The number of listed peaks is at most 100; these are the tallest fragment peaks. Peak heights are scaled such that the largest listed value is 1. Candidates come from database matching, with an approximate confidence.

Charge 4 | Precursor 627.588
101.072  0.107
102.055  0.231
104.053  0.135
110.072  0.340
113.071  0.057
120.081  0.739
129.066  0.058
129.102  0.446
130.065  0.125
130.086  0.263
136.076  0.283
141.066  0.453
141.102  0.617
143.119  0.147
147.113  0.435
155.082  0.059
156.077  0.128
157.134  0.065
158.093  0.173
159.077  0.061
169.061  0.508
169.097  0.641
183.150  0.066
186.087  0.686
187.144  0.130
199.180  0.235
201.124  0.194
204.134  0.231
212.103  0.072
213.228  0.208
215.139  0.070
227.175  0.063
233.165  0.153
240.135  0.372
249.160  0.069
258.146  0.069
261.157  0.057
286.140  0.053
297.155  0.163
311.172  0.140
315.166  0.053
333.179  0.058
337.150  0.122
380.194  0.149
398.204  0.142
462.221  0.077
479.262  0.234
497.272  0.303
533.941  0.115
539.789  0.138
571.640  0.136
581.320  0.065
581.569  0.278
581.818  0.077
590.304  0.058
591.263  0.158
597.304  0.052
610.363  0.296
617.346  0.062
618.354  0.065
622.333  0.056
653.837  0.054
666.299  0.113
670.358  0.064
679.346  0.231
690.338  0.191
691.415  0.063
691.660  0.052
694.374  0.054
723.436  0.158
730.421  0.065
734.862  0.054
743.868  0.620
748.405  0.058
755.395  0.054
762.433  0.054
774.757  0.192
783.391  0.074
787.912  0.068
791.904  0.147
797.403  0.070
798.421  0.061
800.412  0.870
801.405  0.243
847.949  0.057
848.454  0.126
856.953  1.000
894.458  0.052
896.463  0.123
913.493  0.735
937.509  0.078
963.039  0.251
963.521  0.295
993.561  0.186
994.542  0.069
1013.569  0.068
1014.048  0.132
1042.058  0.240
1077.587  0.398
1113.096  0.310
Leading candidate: ANPAAGTVILLENLRFHVEEEGK
Probability: 0.99
Could also be: none found
Molecular formula: C111H179N31O35
Bonds covered: 18 of 22
Source protein: Phosphoglycerate kinase 1 (Pgk1, P09411)
Residues: 109-131
Observed mass: 2506.323 Da
Termini: one end was not made by the enzyme
Interpreted peaks: 101.072 AG-CO internal; 102.055 E immonium; 110.072 H immonium; 120.081 F immonium; 129.066 AG internal; 129.102 y(1)-H2O; 130.086 y(1)-NH3; 141.066 GT-H2O internal; 141.102 PA-CO internal; 147.113 y(1); 158.093 a(2); 159.077 GT internal; 169.061 b(2)-NH3; 169.097 PA internal; 186.087 b(2); 199.180 IL-CO internal; 201.124 TV internal; 204.134 y(2); 212.103 NP internal; 227.175 IL internal; 240.135 PAA internal; 258.146 GTV internal; 297.155 PAAG internal; 315.166 y(3)-H2O; 333.179 y(3); 337.150 b(4)-NH3; 398.204 PAAGT internal; 462.221 y(4); 497.272 PAAGTV internal; 533.941 y(13)(3+); 571.640 y(14)(3+); 581.320 y(21)(4+); 591.263 y(5); 622.333 y(10)(2+); 679.346 y(11)(2+); 690.338 y(6); 734.862 y(12)-H2O(2+); 743.868 y(12)(2+); 774.757 y(21)(3+); 791.904 y(13)-NH3(2+); 800.412 y(13)(2+); 847.949 y(14)-H2O(2+); 848.454 y(14)-NH3(2+); 856.953 y(14)(2+); 913.493 y(15)(2+); 963.039 y(16)(2+); 1013.569 y(17)(2+); 1042.058 y(18)(2+); 1077.587 y(19)(2+); 1113.096 y(20)(2+)

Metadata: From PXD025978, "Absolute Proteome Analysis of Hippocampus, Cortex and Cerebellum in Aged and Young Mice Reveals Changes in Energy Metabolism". The material is from Mus musculus. Conditions of this sample: strain: C57BL/10J; extract: SDS lysate, MED FASP LysC and trypsin digest. The digest was prepared with trypsin. Recorded with HCD fragmentation (instrument: Q Exactive HF).